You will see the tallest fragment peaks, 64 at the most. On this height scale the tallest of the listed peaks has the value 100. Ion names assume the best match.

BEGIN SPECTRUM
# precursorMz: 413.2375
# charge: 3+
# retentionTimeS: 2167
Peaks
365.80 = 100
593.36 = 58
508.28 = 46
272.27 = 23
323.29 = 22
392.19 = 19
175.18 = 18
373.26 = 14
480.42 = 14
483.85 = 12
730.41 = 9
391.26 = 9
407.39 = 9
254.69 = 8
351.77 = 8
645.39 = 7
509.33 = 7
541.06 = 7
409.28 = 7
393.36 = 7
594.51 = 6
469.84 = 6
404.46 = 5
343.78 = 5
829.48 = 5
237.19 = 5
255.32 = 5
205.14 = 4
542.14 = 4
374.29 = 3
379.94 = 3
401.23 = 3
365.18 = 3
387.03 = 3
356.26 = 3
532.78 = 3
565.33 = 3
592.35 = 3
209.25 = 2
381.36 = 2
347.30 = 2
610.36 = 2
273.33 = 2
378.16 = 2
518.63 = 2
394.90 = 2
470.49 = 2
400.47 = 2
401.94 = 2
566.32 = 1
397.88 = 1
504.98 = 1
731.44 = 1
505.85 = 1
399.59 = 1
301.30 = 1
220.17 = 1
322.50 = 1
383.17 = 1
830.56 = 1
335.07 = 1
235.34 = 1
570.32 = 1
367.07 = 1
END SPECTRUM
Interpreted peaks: 175.18 = y1, 205.14 = y3++, 254.69 = y4++, 272.27 = y2, 323.29 = y5++, 365.80 = b4++, 379.94 = y6++, 391.26 = y3-H2O, 392.19 = y3-NH3, 393.36 = y3-NH3 M+1, 407.39 = parent-H2O+++, 409.28 = y3, 480.42 = b2, 483.85 = b6++, 508.28 = y4, 509.33 = y4 M+1, 565.33 = a3, 593.36 = b3, 594.51 = b3 M+1, 645.39 = y5, 730.41 = b4, 731.44 = b4 M+1, 829.48 = b5, 830.56 = b5 M+1
Rank 1: (tmt)-SYIHVHPR
Confidence in the match: 0.99
Lower-ranked matches: none
PTMs: a TMT 6/10/11-plex tag on the N-terminus; Formula: C54[13C]4H89N16[15N]O13; Theoretical neutral mass: 1236.6930 Da; Intensity explained: 77%; Cleavages seen: 6 of 7; Protein: Tenascin (PAPYR_951, A0ABQ8UT77)

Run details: Sample from Paratrimastix pyriformis. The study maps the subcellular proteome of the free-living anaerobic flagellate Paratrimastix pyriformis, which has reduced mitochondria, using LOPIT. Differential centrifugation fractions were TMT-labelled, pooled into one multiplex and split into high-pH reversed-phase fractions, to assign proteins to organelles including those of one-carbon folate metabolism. Experimental condition: material: cells; tmt channels: differential centrifugation subcellular fractions (LOPIT). For digestion, trypsin was used. Data were collected with CID fragmentation on Orbitrap Fusion. Low-resolution MS/MS; allow 0.5 m/z on fragment masses.